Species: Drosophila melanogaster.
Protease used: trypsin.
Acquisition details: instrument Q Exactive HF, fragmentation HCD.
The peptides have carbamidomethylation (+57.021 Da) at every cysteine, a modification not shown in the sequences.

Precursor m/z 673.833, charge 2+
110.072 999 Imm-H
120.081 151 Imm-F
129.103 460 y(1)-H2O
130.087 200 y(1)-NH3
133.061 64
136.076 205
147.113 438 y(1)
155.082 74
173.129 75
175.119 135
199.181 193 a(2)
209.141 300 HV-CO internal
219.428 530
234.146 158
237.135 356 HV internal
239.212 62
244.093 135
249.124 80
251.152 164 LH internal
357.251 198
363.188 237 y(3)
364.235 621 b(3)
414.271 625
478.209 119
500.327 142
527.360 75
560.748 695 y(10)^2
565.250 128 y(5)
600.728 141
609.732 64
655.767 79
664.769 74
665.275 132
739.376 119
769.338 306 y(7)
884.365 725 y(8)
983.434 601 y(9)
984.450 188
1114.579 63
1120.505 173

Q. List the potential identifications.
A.
1) ILHVDGFSDSEK (very strong)

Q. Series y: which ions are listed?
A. y1, y3, y5, y7, y8, y9 and y10.

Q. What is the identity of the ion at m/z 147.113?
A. m/z 147.113 is labelled y(1), which refers to the last residue (K), charge 1+.